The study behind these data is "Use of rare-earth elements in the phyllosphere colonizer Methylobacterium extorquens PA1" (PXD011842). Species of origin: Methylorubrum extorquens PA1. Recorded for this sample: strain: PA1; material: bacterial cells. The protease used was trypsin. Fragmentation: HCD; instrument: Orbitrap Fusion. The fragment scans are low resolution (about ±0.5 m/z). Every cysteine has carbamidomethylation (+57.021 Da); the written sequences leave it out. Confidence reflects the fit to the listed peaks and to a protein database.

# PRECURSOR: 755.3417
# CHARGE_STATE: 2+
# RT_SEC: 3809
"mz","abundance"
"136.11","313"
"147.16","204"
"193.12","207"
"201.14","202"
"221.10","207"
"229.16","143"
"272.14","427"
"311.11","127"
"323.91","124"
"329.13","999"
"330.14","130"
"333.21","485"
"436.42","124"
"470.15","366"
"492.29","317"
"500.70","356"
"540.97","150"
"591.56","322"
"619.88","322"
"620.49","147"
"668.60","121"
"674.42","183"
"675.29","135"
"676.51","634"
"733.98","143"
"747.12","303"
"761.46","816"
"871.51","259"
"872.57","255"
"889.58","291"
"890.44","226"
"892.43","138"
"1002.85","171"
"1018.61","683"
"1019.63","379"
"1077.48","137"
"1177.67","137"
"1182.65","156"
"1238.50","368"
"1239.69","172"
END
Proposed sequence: (carb)-DIGYEQSGFHWK - 0.85
PTMs: carbamylation on the N-terminus
Elemental formula: C69H92N18O21
Calculated monoisotopic mass: 1508.6684 Da
Precursor mass error: +0.3 ppm
Backbone bonds with an ion: 10 of 11
Source protein: S-adenosylmethionine synthase (metK, A9W731)
Location: 80-91
Observed mass: 1508.669 Da
Residues the ladder does not order: G8-F9
Annotation: {"136.11": "Imm-Y", "147.16": "y1", "272.14": "b2", "311.11": "b3-H2O", "329.13": "b3", "333.21": "y2", "436.42": "y7-H2O++", "470.15": "y3", "492.29": "b4", "591.56": "y9++", "619.88": "y10++", "674.42": "y5", "676.51": "y11++", "761.46": "y6", "871.51": "y7-H2O", "889.58": "y7", "1018.61": "y8", "1019.63": "y8 13C", "1177.67": "b10", "1238.50": "y10", "1239.69": "y10 13C"}